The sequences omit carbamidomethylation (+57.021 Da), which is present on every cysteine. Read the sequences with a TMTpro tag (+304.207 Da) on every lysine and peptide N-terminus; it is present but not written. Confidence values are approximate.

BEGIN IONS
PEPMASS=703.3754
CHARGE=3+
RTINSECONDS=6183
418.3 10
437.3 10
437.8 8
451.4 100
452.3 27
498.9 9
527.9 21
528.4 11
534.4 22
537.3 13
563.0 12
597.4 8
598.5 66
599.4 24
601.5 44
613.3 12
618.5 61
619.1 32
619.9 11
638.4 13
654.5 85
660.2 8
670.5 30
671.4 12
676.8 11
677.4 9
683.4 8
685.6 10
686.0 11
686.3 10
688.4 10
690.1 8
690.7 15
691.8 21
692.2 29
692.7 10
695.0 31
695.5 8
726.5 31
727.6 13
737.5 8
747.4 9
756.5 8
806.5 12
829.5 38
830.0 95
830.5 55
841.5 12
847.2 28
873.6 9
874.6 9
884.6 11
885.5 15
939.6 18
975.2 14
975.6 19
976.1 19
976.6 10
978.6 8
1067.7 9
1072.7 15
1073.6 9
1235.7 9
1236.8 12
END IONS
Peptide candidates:
1. AMYPGTFYFQFK	very strong
Molecular formula: C91[13C]14H148N16[15N]4O23S | Calculated monoisotopic mass: 2107.1098 Da | Bonds covered: 6 of 11 | Organism: Homo sapiens | Measured neutral mass: 2107.104 Da
Marked peaks: 437.3 [y4^2]; 451.4 [y1]; 452.3 [y1+i]; 527.9 [b7-H2O^2]; 598.5 [y2]; 599.4 [y2+i]; 618.5 [b8^2]; 670.5 [b3]; 691.8 [b9^2]; 726.5 [y3]; 727.6 [y3+i]; 806.5 [b5-H2O]; 829.5 [b11^2]; 873.6 [y4]; 1072.7 [b7]; 1073.6 [b7+i]; 1235.7 [b8]

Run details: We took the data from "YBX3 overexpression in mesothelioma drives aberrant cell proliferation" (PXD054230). Organism of origin: Homo sapiens. The sample: material: cultured cells; extract: OOPS interface (RNA-bound proteins); mixed conditions: mesothelioma patient-derived cell lines 7T, 8T, 13T and healthy primary control cells. Protein cleavage by trypsin. Fragmentation was carried out by CID, with Orbitrap Fusion Lumos as the instrument. Fragment m/z values are accurate only to about 0.5.